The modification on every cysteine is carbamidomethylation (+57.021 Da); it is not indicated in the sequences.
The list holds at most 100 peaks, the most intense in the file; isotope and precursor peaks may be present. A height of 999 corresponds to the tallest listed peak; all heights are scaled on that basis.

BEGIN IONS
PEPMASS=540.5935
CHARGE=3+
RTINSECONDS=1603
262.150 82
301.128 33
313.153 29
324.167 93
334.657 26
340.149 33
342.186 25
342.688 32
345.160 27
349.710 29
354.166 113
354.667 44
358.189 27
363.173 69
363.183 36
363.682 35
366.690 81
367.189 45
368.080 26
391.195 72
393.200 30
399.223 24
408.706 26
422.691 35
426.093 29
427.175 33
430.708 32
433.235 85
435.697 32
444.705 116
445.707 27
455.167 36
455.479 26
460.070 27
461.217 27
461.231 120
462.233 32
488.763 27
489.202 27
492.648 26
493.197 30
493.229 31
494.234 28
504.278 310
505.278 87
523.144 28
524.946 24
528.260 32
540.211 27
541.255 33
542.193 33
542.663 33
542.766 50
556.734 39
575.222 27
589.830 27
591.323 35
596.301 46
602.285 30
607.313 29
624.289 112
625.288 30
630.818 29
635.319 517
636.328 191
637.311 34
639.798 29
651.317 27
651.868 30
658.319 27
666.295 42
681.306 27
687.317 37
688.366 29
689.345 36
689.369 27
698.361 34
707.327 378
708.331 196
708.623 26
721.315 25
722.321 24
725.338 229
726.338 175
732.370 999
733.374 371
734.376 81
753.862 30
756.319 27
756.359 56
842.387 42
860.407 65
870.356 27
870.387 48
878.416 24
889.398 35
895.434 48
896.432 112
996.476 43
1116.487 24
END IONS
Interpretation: SHVHYTYPMIESR
Probability: 99%
Modified residues: none; Formula: C72H106N20O21S; Calculated monoisotopic mass: 1618.7562 Da; Error: +1.5 ppm; Intensity explained: 70%; Backbone bonds with an ion: 9 of 12; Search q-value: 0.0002; Measured neutral mass: 1618.759 Da; Peptide ends: one end was not made by the enzyme
Marked peaks: [(262.150, "y2"), (301.128, "internal HY"), (324.167, "b3"), (342.186, "internal PMI"), (354.166, "b6-H2O++"), (354.667, "b6-H2O++ M+1"), (363.173, "b6++"), (366.690, "y6++"), (367.189, "y6++ M+1"), (391.195, "y3"), (433.235, "a4"), (435.697, "b7-H2O++"), (444.705, "b7++"), (461.231, "b4"), (462.233, "b4 M+1"), (493.229, "b8++"), (504.278, "y4"), (505.278, "y4 M+1"), (624.289, "b5"), (625.288, "b5 M+1"), (635.319, "y5"), (636.328, "y5 M+1"), (639.798, "y10-H2O++"), (707.327, "b6-H2O"), (708.331, "b6-H2O M+1"), (725.338, "b6"), (726.338, "b6 M+1"), (732.370, "y6"), (733.374, "y6 M+1"), (734.376, "y6 M+2"), (870.387, "b7-H2O"), (878.416, "y7-NH3"), (895.434, "y7"), (996.476, "y8"), (1116.487, "b9")]

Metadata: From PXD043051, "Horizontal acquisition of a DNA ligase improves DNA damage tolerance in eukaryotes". The biological source of the sample is Adineta vaga. Digestion enzyme: trypsin. The spectra were recorded on timsTOF Pro.